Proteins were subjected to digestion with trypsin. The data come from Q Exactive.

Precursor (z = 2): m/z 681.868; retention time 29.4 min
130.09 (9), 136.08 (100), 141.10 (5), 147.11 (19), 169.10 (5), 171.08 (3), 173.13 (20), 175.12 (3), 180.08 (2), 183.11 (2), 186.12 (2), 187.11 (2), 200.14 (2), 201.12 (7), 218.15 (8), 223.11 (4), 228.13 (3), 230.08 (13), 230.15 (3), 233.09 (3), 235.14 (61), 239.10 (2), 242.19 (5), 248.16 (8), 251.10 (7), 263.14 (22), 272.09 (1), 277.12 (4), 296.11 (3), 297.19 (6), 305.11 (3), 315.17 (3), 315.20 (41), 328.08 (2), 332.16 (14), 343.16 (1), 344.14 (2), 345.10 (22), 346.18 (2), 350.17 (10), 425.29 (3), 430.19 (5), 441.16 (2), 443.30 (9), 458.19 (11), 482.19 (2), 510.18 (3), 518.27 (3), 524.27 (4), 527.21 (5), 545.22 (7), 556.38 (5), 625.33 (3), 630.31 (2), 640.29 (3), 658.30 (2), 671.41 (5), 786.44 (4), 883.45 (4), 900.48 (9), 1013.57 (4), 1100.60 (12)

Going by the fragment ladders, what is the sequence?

The precursor at m/z 681.868, charge 2+, has a neutral mass of 1361.721 Da.

y series, C-terminal residue first, counted from water plus a proton (19.018):
y1 147.11: +128.09 = K
y2 218.15: +71.04 = A
y3 315.20: +97.05 = P
y4 443.30: +128.10 = K
y5 556.38: +113.08 = L/I
y6 671.41: +115.03 = D
y7 786.44: +115.03 = D
y8 900.48: +114.04 = N
y9 1013.57: +113.09 = L/I
y10 1100.60: +87.03 = S
End of the y ladder to MH+: 262.13 = maybe V + Y; order not shown

The b series is read from the N-terminus and starts from a proton (1.007):
b2 263.14: +262.13 = maybe V + Y; order not shown
b3 350.17: +87.03 = S

What the steps support is <gap 262.13>SLNDDLKPAK; they leave the rest open. Any L could be I.

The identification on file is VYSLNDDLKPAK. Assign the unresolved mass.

VY accounts for the 262.13 gap (calc. 262.132).
The peptide's calculated mass is 1361.719 Da.

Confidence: 99%
Fragment matches: 130.09 = y1-17; 136.08 = imm Y; 141.10 = internal PA-28; 147.11 = y1; 169.10 = internal PA; 200.14 = y2-18; 201.12 = y2-17; 218.15 = y2; 223.11 = internal YS-28; 228.13 = internal LN; 230.08 = internal ND; 233.09 = internal YS-18; 235.14 = a2; 242.19 = internal LK; 251.10 = internal YS; 263.14 = b2; 297.19 = y3-18; 315.17 = internal SLN; 315.20 = y3; 332.16 = b3-18; 343.16 = internal LND; 344.14 = internal DDL; 345.10 = internal NDD; 350.17 = b3; 425.29 = y4-18; 430.19 = internal SLND; 443.30 = y4; 458.19 = internal LNDD; 556.38 = y5; 671.41 = y6; 786.44 = y7; 883.45 = y8-17; 900.48 = y8; 1013.57 = y9; 1100.60 = y10